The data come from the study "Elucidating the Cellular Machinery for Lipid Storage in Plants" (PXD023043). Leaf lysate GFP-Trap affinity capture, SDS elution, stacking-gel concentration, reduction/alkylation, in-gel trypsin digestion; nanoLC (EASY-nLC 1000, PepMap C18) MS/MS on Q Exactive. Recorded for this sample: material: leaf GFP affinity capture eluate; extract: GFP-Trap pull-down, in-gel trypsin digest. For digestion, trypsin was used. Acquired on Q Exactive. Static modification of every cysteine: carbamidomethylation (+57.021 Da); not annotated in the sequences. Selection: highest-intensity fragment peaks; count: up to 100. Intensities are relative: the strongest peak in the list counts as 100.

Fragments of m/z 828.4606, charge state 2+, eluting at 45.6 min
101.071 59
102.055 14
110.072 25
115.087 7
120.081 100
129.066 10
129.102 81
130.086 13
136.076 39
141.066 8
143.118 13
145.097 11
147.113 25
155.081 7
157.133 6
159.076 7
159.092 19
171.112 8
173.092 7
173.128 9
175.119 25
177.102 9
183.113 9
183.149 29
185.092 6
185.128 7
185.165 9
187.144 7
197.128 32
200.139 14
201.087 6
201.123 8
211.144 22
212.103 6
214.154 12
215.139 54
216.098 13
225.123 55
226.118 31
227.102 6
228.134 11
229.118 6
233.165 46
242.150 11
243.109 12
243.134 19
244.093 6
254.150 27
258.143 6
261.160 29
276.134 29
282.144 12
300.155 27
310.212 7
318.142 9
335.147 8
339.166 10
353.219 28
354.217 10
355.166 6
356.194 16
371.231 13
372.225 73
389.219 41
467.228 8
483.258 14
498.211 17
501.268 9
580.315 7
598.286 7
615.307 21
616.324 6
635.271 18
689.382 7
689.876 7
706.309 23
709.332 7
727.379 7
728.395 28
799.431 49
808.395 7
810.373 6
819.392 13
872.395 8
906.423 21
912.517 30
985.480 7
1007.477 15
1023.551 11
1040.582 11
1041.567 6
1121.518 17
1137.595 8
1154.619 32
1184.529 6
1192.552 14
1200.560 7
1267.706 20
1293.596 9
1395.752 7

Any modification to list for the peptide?
No.

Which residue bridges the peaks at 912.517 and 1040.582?
The difference is 128.065, which corresponds to glutamine (Q), residue mass 128.059.

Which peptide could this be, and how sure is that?
LFQLNQLALNEPQK
Estimated probability: 99%

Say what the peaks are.
y1 147.113, y3 372.225, y4 501.268, y5 615.307, y6 728.395, y7 799.431, y8 912.517, y9 1040.582, y10 1154.619, y11 1267.706, y12 1395.752, b2 261.160, b3 389.219, y1-H2O 129.102, y1-NH3 130.086, y2-NH3 258.143, y3-H2O 354.217, y4-H2O 483.258, y5-NH3 598.286, y9-NH3 1023.551, y10-NH3 1137.595, y12-H2O++ 689.382, y12-NH3++ 689.876, b6-NH3 727.379, a2 233.165, QLN internal 356.194, Q immonium 101.071, E immonium 102.055, F immonium 120.081

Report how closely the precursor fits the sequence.
Expected m/z 828.4594; deviation +1.4 ppm.